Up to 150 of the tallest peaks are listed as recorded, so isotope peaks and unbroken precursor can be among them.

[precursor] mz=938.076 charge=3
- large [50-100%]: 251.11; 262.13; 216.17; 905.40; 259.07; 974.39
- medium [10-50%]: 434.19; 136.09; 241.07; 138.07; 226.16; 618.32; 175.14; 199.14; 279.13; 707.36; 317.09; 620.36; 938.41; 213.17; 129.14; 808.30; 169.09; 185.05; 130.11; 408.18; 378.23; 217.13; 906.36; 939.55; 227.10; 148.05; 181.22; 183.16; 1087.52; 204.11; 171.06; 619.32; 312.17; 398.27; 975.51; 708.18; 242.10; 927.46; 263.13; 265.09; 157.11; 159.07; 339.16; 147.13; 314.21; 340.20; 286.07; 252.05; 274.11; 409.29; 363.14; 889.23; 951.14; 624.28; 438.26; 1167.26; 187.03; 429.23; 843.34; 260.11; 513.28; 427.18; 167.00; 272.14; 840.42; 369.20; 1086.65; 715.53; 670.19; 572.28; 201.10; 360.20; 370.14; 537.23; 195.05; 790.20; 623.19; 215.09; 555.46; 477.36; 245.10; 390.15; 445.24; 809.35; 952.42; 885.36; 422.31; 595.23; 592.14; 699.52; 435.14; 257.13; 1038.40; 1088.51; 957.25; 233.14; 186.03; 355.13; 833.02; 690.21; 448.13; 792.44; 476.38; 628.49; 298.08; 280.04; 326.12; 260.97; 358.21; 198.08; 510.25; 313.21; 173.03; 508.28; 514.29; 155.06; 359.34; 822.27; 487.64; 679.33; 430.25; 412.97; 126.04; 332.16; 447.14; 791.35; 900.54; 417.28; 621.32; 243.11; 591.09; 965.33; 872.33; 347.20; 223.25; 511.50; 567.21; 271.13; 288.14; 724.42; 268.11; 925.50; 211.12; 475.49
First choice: SQTPQLHFLDTDDEIS[+79.9663]PTSWGDSR
Assignment confidence: 95%
Modifications: phosphorylation on S16 | Formula: C117H175N32O47P | Source protein: Telomerase-binding protein EST1A (Smg6, P61406) | Residues: 468-491
Identified fragments: {"175.14": "y1", "262.13": "y2", "434.19": "y4", "620.36": "y5", "707.36": "y6", "808.30": "y7", "216.17": "b2", "317.09": "b3", "792.44": "b7", "157.11": "y1-18", "245.10": "y2-17", "974.39": "y9-98", "1087.52": "y10-98", "198.08": "b2-18", "159.07": "imm(W)", "435.14": "y4 13C", "621.32": "y5 13C", "809.35": "y7 13C", "975.51": "y9-98 13C", "1088.51": "y10-98 13C"}

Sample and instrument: Derived from Mus musculus. Acquired on Orbitrap Fusion Lumos. Low-resolution MS/MS; allow 0.5 m/z on fragment masses.